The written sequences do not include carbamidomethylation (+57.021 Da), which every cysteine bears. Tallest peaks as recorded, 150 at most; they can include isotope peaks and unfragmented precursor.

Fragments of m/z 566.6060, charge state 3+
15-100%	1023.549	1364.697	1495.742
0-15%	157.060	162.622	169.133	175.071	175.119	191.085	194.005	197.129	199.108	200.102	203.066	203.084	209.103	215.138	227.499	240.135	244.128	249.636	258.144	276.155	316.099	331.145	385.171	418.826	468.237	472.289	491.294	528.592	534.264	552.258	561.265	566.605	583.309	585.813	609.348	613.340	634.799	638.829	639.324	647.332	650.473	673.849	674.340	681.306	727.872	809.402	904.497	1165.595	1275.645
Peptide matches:
* DSMAQDKLKEEFEK, very high
Modified residues: none
Explained intensity: 68%
Bond coverage: 8 of 13
Neutral mass: 1696.796 Da
Order taken from the database: D1-S2, D6-L8, E11-F12, E13-K14
Peak annotations: {"1364.70": "y11", "1495.74": "y12", "1275.65": "y10-H2O", "809.40": "y6", "175.07": "a2", "681.31": "y5", "566.61": "precursor^3", "258.14": "y2-H2O", "1165.60": "y9", "203.07": "b2", "673.85": "y11-H2O^2", "647.33": "y10^2", "583.31": "y9^2", "552.26": "y4", "674.34": "y11-NH3^2", "276.16": "y2", "316.10": "b3-H2O", "244.13": "int. DK", "203.08": "int. MA", "200.10": "int. AQ", "638.83": "y10-NH3^2"}

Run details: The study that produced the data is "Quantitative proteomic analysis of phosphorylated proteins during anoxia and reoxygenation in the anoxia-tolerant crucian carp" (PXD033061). The sample was prepared from Carassius carassius. Sample conditions: material: brain; extract: phosphopeptides (TiO2 enrichment). Digestion protease: trypsin. Data acquired on Q Exactive.